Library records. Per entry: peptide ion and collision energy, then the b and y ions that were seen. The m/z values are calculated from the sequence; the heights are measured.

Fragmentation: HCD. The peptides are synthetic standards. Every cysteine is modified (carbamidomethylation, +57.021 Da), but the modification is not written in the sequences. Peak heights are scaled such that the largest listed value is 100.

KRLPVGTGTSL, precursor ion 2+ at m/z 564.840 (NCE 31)
peak 219.134 I=100 <y2>, peak 132.102 I=73 <y1>
peak 594.409 I=55 <b5>, peak 910.547 I=55 <b9>
peak 455.777 I=45 <b9++>, peak 499.293 I=45 <b10++>
peak 809.499 I=45 <b8>, peak 651.430 I=36 <b6>
peak 752.478 I=27 <b7>, peak 285.203 I=18 <b2>
peak 398.287 I=18 <b3>, peak 997.579 I=18 <b10>
peak 320.182 I=9 <y3>, peak 405.253 I=9 <b8++>
peak 731.393 I=9 <y8>

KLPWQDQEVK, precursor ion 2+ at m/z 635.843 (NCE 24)
peak 515.254 I=100 <y8++>, peak 1029.500 I=100 <y8>
peak 242.186 I=28 <b2>, peak 571.796 I=22 <y9++>
peak 246.181 I=11 <y2>, peak 503.282 I=11 <y4>
peak 1025.505 I=11 <b8>, peak 1142.584 I=11 <y9>
peak 768.404 I=6 <b6>, peak 1124.573 I=6 <b9>

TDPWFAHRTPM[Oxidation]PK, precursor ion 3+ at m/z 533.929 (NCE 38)
peak 244.166 I=100 <y2>, peak 550.787 I=88 <y9++>
peak 643.827 I=69 <y10++>, peak 217.082 I=55 <b2>
peak 477.253 I=33 <y8++>, peak 692.353 I=32 <y11++>
peak 953.499 I=32 <y8>, peak 147.113 I=31 <y1>
peak 441.734 I=22 <y7++>, peak 1100.567 I=22 <y9>
peak 745.403 I=13 <y6>, peak 882.461 I=13 <y7>
peak 589.301 I=8 <y5>, peak 488.254 I=6 <y4>
peak 391.201 I=4 <y3>